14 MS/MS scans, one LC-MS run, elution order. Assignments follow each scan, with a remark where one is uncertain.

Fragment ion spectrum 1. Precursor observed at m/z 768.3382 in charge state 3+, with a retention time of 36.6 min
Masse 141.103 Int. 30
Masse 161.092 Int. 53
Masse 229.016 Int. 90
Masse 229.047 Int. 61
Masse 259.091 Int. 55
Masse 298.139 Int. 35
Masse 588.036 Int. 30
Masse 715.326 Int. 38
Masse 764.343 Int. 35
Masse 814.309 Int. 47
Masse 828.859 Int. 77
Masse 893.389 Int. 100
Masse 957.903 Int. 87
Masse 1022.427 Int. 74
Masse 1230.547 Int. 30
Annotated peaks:
161.092: y2
715.326: b6
1230.547: b10
764.343: b13(2+)
828.859: b14(2+)
893.389: b15(2+)
957.903: b16(2+)
1022.427: b17(2+)
298.139: b2-17
259.091: internal EE
Best match: K(cam)EAAEEKEEEPEAEEEEVAA - 10%; else KE(cam)AAEEKEEEPEAEEEEVAA - 5%; else (cam)-KEAAEEKEEEPEAEEEEVAA - 5%; else KEAAE(cam)EKEEEPEAEEEEVAA - 5%

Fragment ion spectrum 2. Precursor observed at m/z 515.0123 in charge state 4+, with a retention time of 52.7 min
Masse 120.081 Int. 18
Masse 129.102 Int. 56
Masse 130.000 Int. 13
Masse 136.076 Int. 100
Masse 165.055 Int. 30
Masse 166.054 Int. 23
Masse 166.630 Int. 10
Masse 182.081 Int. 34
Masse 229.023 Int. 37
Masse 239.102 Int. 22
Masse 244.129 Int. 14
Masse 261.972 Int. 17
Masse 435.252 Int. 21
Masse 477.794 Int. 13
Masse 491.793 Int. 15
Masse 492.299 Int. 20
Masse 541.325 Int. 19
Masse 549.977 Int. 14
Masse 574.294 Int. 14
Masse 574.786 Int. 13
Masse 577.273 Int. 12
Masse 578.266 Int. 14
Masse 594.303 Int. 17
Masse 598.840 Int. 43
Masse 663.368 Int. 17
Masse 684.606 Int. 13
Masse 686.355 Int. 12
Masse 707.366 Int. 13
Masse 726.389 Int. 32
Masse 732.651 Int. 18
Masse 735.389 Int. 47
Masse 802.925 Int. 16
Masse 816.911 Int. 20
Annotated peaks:
182.081: y1
239.102: y2
435.252: b9(2+)
491.793: b10(2+)
541.325: b11(2+)
598.840: b12(2+)
663.368: b13(2+)
735.389: b15(2+)
816.911: b16(2+)
726.389: b15-18(2+)
244.129: internal VSG
136.076: imm. Y
Best match: GKGKAGRVDLVDESGYVSGY - 30%; else KGK(cam)AGRVDLVDESGYVSGY - 25%; else KGKAGRVD(cam)LVDESGYVSGY - 25%

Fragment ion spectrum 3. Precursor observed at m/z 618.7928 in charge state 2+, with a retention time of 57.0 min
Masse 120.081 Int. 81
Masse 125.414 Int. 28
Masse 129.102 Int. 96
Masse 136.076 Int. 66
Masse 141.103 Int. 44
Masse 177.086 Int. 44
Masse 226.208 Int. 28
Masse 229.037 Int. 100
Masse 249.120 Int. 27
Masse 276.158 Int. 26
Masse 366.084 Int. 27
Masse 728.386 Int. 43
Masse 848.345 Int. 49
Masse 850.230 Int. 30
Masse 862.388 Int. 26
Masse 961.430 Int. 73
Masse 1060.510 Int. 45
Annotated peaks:
177.086: y2
276.158: y3
848.345: b7
961.430: b8
1060.510: b9
Best match: KN(deam)SLDC(cam)EIVSA - 80%

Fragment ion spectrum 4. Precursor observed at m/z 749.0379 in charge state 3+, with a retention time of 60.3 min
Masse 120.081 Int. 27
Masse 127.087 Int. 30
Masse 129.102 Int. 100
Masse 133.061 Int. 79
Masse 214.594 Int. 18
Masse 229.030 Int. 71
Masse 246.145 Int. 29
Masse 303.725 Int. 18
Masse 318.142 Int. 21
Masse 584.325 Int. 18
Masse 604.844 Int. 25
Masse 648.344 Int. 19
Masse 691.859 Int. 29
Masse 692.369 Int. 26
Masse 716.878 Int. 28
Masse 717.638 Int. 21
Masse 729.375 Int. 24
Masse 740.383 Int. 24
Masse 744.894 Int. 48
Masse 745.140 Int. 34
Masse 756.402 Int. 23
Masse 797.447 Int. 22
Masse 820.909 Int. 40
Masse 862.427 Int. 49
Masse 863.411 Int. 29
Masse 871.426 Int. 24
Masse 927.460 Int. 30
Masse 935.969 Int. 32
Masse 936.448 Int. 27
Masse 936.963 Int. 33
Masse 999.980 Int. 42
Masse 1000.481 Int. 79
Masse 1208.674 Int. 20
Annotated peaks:
133.061: y1
246.145: y2
1208.674: b10
604.844: b10(2+)
648.344: b11(2+)
691.859: b12(2+)
756.402: b13(2+)
820.909: b14(2+)
871.426: b15(2+)
935.969: b16(2+)
999.980: b17(2+)
862.427: b15-18(2+)
927.460: b16-17(2+)
1000.481: b17(2+) iso1
Best match: KIREDLPNLESSEETEQIN at M+1 - 99%

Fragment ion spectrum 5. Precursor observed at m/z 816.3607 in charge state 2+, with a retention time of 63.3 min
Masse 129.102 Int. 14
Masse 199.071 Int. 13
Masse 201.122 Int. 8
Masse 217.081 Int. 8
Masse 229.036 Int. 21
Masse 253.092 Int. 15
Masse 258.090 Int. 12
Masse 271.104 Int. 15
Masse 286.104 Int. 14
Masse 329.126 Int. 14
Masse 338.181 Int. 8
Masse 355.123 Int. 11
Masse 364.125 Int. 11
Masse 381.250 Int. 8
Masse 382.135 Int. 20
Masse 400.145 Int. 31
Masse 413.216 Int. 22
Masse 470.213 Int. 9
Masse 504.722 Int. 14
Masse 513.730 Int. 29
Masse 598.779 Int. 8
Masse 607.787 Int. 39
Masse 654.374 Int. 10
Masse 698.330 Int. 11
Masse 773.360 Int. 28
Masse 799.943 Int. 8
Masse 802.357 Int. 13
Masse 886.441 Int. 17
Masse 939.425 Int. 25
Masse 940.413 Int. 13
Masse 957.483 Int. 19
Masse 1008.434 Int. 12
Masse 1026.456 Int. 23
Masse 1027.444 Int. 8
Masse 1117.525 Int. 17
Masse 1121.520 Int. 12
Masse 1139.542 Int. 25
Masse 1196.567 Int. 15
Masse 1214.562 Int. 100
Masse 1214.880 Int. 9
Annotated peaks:
413.216: y4
773.360: y7
886.441: y8
957.483: y9
1117.525: y10
1214.562: y11
607.787: y11(2+)
1196.567: y11-18
598.779: y11-18(2+)
271.104: b4-18
400.145: b5-18
199.071: internal SE-18
201.122: internal SL
217.081: internal SE
258.090: internal PC(cam)
329.126: internal PC(cam)A
338.181: internal SLH
Best match: GGSSEPC(cam)ALC(cam)SLHSIG - 90%

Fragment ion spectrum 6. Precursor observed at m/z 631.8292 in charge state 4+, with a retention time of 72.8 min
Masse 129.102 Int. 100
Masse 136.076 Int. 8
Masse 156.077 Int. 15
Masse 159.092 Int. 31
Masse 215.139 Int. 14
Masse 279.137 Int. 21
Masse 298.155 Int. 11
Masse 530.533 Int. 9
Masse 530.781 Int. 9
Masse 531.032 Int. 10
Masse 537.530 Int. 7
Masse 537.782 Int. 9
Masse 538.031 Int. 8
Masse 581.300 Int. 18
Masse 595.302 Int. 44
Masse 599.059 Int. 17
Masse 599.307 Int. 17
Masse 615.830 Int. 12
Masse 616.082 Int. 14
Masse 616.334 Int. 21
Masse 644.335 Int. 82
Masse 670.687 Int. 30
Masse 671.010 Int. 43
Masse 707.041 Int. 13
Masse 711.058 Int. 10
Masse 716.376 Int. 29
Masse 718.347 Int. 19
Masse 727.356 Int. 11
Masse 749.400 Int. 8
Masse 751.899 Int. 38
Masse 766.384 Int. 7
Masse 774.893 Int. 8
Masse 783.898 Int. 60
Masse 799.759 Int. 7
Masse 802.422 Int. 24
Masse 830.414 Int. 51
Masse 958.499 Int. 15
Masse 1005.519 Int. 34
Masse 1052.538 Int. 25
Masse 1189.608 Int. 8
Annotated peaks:
279.137: y2
783.898: y14(2+)
766.384: y20(3+)
644.335: b6
830.414: b7
958.499: b8
1005.519: b18(2+)
670.687: b18(3+)
716.376: b19(3+)
749.400: b20(3+)
215.139: y2-64
751.899: y14-64(2+)
774.893: y14-18(2+)
802.422: a7
615.830: p-64(4+)
159.092: imm. W
616.082: p-64(4+) iso1
616.334: p-64(4+) iso2
Best match: RALSSEWKPEIRLPSGSDHVM(ox)L - 90%

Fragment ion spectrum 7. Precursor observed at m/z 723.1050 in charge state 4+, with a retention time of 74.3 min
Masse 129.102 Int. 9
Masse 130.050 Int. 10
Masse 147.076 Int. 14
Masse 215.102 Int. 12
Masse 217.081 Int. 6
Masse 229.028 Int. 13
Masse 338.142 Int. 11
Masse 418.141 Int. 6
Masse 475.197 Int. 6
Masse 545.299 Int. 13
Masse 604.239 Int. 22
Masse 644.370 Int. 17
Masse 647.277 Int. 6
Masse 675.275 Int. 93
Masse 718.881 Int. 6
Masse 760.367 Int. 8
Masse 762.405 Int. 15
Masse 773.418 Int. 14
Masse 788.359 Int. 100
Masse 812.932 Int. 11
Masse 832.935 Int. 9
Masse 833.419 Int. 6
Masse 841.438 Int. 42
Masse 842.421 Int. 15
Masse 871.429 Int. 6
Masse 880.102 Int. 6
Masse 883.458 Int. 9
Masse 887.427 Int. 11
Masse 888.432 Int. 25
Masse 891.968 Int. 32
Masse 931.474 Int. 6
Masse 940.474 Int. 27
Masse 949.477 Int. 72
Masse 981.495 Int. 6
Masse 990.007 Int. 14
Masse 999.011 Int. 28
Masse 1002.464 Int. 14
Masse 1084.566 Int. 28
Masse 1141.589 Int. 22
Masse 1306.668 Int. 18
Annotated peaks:
147.076: y1
675.275: y6
788.359: y7
887.427: y8
883.458: b7
130.050: y1-17
888.432: y8 iso1
Best match: KTTYFEIFTAGAGTGEVEVVIQDPMGQ at M+1 - 60%

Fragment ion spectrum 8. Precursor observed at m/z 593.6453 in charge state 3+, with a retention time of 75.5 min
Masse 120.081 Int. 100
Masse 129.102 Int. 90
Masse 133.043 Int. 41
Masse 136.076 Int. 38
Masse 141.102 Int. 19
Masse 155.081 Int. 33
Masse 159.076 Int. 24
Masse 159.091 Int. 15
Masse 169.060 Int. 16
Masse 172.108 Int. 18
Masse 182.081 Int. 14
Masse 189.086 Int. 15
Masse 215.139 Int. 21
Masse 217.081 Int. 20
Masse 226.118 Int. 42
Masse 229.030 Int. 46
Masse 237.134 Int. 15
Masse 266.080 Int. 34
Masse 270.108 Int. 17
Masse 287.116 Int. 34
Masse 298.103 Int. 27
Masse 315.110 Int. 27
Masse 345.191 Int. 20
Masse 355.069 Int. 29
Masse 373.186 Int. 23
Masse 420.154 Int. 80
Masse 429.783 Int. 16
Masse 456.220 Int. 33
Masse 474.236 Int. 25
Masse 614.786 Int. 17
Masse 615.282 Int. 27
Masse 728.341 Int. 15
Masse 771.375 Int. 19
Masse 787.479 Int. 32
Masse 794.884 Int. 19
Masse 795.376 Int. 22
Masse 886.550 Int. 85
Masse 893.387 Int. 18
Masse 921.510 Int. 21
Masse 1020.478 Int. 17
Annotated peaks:
266.080: y2
420.154: y4
893.387: y9
787.479: b8
886.550: b9
226.118: internal PGA
315.110: internal PGC(cam)
373.186: internal PGAF
474.236: internal PGAFT
120.081: imm. F
133.043: imm. C(cam)
Best match: GKKGVLFGVPGAFTPGC(cam)S - 40%; else KK(cam)GVLFGVPGAFTPGC(cam)S - 15%

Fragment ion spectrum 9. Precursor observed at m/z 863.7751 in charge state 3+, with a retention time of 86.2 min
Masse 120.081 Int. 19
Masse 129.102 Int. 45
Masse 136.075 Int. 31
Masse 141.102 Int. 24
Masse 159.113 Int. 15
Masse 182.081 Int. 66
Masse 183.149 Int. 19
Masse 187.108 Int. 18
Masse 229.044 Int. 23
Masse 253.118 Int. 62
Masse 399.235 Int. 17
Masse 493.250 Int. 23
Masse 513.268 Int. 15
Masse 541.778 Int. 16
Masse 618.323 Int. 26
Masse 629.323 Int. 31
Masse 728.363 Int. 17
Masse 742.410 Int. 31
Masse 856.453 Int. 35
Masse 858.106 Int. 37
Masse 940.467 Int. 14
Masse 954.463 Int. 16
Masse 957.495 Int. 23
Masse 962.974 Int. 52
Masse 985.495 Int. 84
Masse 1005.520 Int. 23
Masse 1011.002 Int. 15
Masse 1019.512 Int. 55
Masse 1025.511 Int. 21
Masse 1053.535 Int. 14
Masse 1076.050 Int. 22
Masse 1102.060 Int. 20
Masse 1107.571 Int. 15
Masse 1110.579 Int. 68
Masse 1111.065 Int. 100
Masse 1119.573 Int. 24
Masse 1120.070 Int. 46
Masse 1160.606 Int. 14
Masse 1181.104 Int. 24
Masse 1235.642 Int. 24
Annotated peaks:
182.081: y1
253.118: y2
629.323: b5
742.410: b6
856.453: b7
985.495: b8
493.250: b8(2+)
541.778: b9(2+)
962.974: b16(2+)
1019.512: b17(2+)
1076.050: b18(2+)
1119.573: b19(2+)
954.463: b16-17(2+)
1011.002: b17-17(2+)
1111.065: b19-17(2+)
957.495: a8
858.106: p-17(3+)
159.113: internal SV-28
187.108: internal SV
136.075: imm. Y
1120.070: b19(2+) iso1
Best match: KNVTE(cam)LNEPLSNEERNLLSVAY - 25%; else K(cam)NVTELNEPLSNEERNLLSVAY - 10%; else (cam)-KNVTELNEPLSNEERNLLSVAY - 5%

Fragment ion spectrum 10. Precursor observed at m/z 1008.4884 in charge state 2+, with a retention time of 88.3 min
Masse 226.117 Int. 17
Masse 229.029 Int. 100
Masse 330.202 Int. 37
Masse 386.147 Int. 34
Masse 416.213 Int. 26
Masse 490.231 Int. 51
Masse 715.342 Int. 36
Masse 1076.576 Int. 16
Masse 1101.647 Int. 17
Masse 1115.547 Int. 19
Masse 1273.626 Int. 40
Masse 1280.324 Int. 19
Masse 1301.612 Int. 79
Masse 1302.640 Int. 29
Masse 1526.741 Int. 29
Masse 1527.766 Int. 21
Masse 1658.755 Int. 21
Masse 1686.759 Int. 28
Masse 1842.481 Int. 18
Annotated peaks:
330.202: y3
490.231: y4
715.342: y6
1115.547: b10
1301.612: b11
1526.741: b13
1686.759: b14
1273.626: a11
226.117: internal PQ
386.147: internal PQC(cam)
Best match: LPASFDAREQWPQC(cam)PTI - 90%

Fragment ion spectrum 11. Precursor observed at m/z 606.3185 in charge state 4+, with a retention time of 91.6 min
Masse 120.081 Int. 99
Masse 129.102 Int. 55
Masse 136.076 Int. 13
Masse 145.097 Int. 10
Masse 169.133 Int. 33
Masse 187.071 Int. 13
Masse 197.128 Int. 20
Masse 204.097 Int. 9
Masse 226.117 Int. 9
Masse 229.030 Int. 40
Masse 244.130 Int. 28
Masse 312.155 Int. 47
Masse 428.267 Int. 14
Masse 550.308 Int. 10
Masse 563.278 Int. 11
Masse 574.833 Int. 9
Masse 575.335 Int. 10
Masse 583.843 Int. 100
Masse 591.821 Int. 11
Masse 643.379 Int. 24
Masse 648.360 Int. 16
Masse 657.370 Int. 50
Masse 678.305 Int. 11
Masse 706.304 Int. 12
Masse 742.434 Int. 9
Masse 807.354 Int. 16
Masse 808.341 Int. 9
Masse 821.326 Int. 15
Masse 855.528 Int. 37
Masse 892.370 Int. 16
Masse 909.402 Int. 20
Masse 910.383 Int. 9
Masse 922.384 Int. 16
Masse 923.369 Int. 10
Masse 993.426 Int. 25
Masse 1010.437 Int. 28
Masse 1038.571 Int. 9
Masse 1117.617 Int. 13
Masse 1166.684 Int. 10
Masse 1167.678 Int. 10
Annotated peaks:
204.097: y2
909.402: y8
1010.437: y9
244.130: b2
742.434: b7
855.528: b8
428.267: b8(2+)
1166.684: b11
583.843: b11(2+)
657.370: b12(2+)
187.071: y2-17
706.304: y6-17
821.326: y7-17
892.370: y8-17
993.426: y9-17
226.117: b2-18
574.833: b11-18(2+)
575.335: b11-17(2+)
648.360: b12-18(2+)
169.133: internal PV-28
197.128: internal PV
312.155: internal PVD
120.081: imm. F
1167.678: b11 iso1
Best match: KN(deam)GVKITLPVDFVTADKFDENA - 85%

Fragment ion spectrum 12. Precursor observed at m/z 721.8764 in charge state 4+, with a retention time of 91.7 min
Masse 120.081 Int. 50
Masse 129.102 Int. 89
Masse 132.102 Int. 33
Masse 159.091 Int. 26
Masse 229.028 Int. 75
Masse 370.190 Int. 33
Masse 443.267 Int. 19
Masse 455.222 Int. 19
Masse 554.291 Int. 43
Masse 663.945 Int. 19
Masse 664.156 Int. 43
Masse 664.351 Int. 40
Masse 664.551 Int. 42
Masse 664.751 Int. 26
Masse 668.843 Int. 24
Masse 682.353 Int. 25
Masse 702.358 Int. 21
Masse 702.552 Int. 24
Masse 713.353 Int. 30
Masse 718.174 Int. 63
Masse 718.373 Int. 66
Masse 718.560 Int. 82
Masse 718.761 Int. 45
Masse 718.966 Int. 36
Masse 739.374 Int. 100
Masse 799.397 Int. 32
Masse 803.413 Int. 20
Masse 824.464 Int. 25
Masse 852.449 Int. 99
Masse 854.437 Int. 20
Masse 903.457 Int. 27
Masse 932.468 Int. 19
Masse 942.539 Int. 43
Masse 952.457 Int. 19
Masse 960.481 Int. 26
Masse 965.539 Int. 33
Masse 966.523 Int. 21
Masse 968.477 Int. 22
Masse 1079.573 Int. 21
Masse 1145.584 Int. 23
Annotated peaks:
132.102: y1
443.267: y8(2+)
942.539: y9
903.457: y16(2+)
960.481: y17(2+)
455.222: b5
554.291: b6
682.353: b7
739.374: b8
370.190: b8(2+)
852.449: b9
965.539: b10
1079.573: b11
664.351: b7-18
824.464: a9
120.081: imm. F
159.091: imm. W
Best match: KGDGPVQGIINFEQKESN(deam)GPVKVWGSI - 85%; else KGDGPVQGIINFEQ(deam)KESNGPVKVWGSI - 5%

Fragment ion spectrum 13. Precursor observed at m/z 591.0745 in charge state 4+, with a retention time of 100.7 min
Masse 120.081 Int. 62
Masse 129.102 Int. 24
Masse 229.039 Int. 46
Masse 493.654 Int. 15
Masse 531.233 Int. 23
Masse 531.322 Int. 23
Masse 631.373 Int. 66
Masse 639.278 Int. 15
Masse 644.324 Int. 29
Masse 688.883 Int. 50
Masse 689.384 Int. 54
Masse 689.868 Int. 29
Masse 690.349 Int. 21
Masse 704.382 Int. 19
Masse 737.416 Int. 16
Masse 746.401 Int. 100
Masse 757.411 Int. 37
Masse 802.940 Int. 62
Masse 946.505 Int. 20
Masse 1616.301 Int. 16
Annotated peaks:
531.322: y9(2+)
631.373: y11(2+)
688.883: y12(2+)
746.401: y13(2+)
802.940: y14(2+)
531.233: b5
644.324: b6
757.411: b7
120.081: imm. F
689.384: y12(2+) iso1
Best match: GKETDLLLDDSLVSIFGNRRL - 35%; else KETD(cam)LLLDDSLVSIFGNRRL - 25%; else KE(cam)TDLLLDDSLVSIFGNRRL - 25%

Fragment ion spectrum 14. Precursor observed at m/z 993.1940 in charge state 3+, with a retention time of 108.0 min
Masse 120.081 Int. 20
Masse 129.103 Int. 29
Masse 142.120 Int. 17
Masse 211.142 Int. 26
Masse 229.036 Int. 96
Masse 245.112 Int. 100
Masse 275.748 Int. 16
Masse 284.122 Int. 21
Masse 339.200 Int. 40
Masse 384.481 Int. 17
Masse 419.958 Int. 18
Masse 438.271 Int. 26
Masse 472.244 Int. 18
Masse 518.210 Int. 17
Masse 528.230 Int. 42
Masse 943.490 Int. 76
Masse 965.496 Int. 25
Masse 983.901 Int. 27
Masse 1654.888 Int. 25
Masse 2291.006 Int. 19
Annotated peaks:
245.112: y2
528.230: y5
965.496: y9
472.244: b5
943.490: b10
1654.888: b17
284.122: internal PDA
339.200: internal PLQ
438.271: internal PLQV
120.081: imm. F
Best match: KGGQTVDSGLPLLSVSDPFIPLQVPDAPE at M+1 - 60%

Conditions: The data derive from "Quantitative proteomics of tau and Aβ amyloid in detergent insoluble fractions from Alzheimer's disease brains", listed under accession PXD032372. The sample material stems from Homo sapiens. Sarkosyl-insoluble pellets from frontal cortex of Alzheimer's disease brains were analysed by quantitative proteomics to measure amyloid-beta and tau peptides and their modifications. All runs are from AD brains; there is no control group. The peptides come from proteins digested with Lys-N. Recorded with HCD fragmentation (instrument: Orbitrap Eclipse).